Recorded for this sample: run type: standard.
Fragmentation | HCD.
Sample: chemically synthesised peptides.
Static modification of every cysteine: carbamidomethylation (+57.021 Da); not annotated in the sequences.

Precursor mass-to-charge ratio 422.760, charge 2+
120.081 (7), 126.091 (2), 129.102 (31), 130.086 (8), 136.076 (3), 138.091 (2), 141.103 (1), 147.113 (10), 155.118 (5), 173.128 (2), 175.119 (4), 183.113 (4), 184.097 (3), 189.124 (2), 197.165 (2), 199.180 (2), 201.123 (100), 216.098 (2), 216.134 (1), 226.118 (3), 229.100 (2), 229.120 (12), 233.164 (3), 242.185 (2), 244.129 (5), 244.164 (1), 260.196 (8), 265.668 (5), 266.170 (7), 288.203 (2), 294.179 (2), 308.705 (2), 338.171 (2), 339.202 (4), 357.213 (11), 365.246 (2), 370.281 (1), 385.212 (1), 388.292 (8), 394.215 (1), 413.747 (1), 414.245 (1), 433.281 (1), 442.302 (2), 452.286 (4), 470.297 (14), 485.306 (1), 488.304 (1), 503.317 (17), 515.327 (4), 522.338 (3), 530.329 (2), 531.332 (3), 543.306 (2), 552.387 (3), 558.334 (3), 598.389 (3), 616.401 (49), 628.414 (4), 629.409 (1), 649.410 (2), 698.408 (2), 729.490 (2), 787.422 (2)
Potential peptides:
#1 DILDKIK: confident, 99%
Modifications: none; Monoisotopic mass: 843.5066 Da; Share of listed intensity explained: 72%; Bond coverage: 6 of 6; Observed mass: 843.505 Da
Assigned peaks: 129.102 [y1-18], 130.086 [y1-17], 147.113 [y1], 201.123 [a2], 216.134 [int. DK-28], 229.120 [b2], 242.185 [y2-18], 244.129 [int. DK], 260.196 [y2], 308.705 [y5^2], 357.213 [int. LDK], 365.246 [y6^2], 370.281 [y3-18], 388.292 [y3], 414.245 [precursor-17^2], 470.297 [int. ILDK], 485.306 [y4-18], 503.317 [y4], 598.389 [y5-18], 616.401 [y5], 698.408 [b6], 729.490 [y6]